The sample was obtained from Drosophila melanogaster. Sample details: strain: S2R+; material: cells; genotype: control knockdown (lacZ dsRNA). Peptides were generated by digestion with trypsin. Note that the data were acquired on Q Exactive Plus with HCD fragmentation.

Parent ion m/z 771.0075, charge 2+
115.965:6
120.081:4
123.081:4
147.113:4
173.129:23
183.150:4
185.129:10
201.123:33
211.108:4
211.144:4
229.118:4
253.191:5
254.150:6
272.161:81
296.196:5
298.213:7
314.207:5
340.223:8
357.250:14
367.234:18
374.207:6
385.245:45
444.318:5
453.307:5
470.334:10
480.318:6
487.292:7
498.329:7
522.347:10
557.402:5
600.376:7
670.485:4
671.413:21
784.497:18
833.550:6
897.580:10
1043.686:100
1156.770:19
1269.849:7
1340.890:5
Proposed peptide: SLALLPLYILALLK
Match confidence: 0.99
Elemental formula: C77H133N15O17; Monoisotopic mass: 1540.0004 Da; Measured neutral mass: 1540.000 Da; Residues the ladder does not order: S1-L2, P6-L7, A11-L13
Assignments: y1 = 147.11; a2 = 173.13; internal LP-CO = 183.15; internal LA = 185.13; b2 = 201.12; internal LP = 211.14; b3-H2O = 254.15; b3 = 272.16; internal LAL = 298.21; a4 = 357.25; b4-H2O = 367.23; internal PLY = 374.21; b4 = 385.25; y4 = 444.32; a5 = 470.33; b5-H2O = 480.32; internal LPLY = 487.29; b5 = 498.33; y9(2+) = 522.35; y5 = 557.40; internal PLYIL = 600.38; y6 = 670.49; internal PLYILA = 671.41; y7 = 833.55; y9 = 1043.69; y10 = 1156.77; y11 = 1269.85; y12 = 1340.89